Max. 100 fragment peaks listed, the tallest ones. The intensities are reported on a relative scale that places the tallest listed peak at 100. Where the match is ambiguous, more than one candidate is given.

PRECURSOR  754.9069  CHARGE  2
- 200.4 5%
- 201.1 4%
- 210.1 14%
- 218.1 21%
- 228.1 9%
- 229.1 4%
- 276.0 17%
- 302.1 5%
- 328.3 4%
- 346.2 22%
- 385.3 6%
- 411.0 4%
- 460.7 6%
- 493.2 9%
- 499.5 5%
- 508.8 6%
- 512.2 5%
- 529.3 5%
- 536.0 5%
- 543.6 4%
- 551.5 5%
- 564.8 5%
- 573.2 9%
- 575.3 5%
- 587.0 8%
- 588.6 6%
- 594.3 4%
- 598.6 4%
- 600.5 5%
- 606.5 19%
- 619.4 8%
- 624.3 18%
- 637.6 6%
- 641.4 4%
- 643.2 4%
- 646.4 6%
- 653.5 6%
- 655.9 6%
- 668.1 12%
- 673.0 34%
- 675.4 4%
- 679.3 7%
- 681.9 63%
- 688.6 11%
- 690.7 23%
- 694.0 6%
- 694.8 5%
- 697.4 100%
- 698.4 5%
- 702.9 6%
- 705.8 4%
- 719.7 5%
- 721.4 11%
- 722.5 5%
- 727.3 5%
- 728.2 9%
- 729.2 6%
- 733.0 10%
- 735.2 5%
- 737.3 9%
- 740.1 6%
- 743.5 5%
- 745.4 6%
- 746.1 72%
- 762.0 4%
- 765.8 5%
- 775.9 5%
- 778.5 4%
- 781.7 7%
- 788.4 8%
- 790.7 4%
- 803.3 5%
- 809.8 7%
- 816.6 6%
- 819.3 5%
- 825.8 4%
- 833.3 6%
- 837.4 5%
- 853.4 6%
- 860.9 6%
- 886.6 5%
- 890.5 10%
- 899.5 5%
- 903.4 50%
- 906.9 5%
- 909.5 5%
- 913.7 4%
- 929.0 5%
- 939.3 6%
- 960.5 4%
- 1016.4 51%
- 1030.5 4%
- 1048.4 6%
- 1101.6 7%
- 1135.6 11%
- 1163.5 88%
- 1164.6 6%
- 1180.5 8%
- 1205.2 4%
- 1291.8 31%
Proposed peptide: DLRNTSTDLFKAK (99%)
Monoisotopic mass: 1507.7995 Da | Precursor mass error: -0.1 ppm | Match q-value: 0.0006 | Organism: Caenorhabditis elegans | Neutral mass: 1507.799 Da
Annotation: 218.1: y2, 328.3: y3-H2O, 346.2: y3, 385.3: b3, 493.2: y4, 606.5: y5, 673.0: b12-H2O²⁺, 681.9: b12²⁺, 688.6: y12-H2O²⁺, 697.4: y12²⁺, 721.4: y6, 722.5: y6 13C, 746.1: p-H2O²⁺, 788.4: b7, 903.4: b8, 909.5: y8, 1016.4: b9, 1135.6: a10, 1163.5: b10, 1164.6: b10 13C, 1291.8: b11

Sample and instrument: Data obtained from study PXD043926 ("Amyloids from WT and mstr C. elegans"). The material is from Caenorhabditis elegans. Sample details: strain: N2; genotype: wild type; material: whole worms; time: young adult; extract: amyloid enrichment (water-recovered, NaCl-precipitated insoluble fraction). Cleaved with trypsin. Recorded with HCD fragmentation (instrument: Orbitrap Fusion Lumos). Expect fragment mass errors of up to 0.5 m/z.